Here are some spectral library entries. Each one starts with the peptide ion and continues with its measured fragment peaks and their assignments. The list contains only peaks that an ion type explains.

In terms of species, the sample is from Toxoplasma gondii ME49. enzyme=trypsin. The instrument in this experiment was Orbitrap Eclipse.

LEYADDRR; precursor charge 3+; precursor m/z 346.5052
84.04 11 E-H2O immonium
86.10 96 L/I immonium
102.05 16 E immonium
112.09 13 R-NH3 immonium
136.08 100 Y immonium
158.09 5 y1-NH3
166.11 57 y2^2
175.12 48 y1
207.11 16 int(YA-CO)
215.11 5 y3-NH3^2
215.14 28 a2
223.63 58 y3^2
235.11 5 int(YA)
243.13 6 b2
281.14 6 y4^2
314.19 14 y2-NH3
316.66 12 y5^2
331.22 10 y2
398.19 34 y6^2
429.22 13 y3-NH3
453.71 12 y7-H2O^2
462.71 14 y7^2
544.25 19 y4-NH3
615.28 26 y5-NH3
Estimated confidence: 99%